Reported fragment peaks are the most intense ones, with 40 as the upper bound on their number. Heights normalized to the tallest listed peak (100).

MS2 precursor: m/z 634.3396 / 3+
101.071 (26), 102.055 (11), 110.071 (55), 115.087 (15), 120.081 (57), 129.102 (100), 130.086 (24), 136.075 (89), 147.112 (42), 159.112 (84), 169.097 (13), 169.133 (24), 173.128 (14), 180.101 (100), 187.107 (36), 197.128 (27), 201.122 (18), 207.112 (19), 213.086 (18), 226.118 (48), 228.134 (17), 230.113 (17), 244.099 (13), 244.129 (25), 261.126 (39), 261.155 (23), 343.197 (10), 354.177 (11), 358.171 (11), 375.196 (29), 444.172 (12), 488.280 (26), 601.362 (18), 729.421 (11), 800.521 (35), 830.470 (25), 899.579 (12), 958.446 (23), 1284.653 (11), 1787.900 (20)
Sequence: IM[Oxidation]LDKPDEITQLLNNK
Confidence: firm, 99%
Also possible: none
Elemental formula: C82H141N21O28S | Calculated monoisotopic mass: 1899.9976 Da | Explained intensity: 42% | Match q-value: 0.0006
Labelled peaks:
101.071,imm(Q)
102.055,imm(E)
129.102,y(1)-H2O
130.086,y(1)-NH3
147.112,y(1)
197.128,b(2)-CH4SO
244.129,y(2)-NH3
261.126,b(2)
261.155,y(2)
343.197,internal ITQ
358.171,y(3)-NH3
375.196,y(3)
488.280,y(4)
601.362,y(5)
729.421,y(6)
830.470,y(7)
958.446,b(8)
1284.653,y(11)
1787.900,y(15)

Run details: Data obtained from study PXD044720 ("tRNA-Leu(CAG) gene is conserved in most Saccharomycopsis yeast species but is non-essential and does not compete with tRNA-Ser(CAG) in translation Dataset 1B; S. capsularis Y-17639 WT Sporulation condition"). Sample from Saccharomycopsis capsularis. Sample details: strain: Y-17639; genotype: wild type; material: cells; medium: YM agar; time: 24 days; condition: sporulation. The proteins underwent trypsin digestion. For these measurements the instrument was Q Exactive. Note that fragments of known charge are reported as if singly charged.